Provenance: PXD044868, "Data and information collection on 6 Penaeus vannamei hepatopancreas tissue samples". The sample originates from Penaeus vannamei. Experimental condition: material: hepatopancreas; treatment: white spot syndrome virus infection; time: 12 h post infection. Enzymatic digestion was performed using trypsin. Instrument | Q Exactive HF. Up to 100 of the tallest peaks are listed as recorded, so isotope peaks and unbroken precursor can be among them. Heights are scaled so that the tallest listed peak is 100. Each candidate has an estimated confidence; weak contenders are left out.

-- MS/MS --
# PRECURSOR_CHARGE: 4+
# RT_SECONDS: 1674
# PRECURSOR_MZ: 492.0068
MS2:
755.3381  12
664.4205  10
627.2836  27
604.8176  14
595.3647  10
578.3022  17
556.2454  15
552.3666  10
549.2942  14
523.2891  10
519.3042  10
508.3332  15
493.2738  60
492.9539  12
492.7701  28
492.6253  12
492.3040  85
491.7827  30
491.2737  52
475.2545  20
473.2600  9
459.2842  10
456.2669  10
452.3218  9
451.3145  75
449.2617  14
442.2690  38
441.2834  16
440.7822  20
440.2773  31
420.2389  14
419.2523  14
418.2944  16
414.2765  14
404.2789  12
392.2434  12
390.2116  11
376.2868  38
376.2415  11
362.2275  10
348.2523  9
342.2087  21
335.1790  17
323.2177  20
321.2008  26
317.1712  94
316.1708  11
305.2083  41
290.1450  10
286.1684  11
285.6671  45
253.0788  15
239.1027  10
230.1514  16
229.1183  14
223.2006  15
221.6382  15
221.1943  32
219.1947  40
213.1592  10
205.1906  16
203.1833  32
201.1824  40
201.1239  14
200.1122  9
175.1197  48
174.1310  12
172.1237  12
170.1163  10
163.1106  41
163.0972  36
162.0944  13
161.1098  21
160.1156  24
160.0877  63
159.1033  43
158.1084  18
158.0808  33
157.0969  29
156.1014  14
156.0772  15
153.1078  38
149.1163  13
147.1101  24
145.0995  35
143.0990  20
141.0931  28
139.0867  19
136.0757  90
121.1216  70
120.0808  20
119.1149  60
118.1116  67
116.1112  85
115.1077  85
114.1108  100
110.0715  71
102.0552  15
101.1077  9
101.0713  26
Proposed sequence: (itraq8)-HQLVEADIQAHEDR
Match probability: 0.99
Modified residues: an iTRAQ 8-plex tag on the N-terminus | Calculated mass: 1964.0019 Da | Error: -1.9 ppm | Protein match: Spectrin alpha chain (C7M84_018870, A0A3R7LUE4) | Residues: 1648-1661 | Observed mass: 1963.998 Da | Order taken from the database: V4-E5, A6-D7, H11-E12
Marked peaks: 101.0713 is immonium Q, 102.0552 is immonium E, 110.0715 is immonium H, 114.1108 is tag reporter, 115.1077 is tag reporter, 116.1112 is tag reporter, 118.1116 is tag reporter, 119.1149 is tag reporter, 121.1216 is tag reporter, 175.1197 is y1, 221.6382 is b1^2, 285.6671 is b2^2, 286.1684 is b2^2+i, 290.1450 is y2, 305.2083 is tag ion, 342.2087 is b3^2, 414.2765 is a1, 442.2690 is b1, 456.2669 is b5^2, 549.2942 is b7^2, 556.2454 is y4, 627.2836 is y5, 755.3381 is y6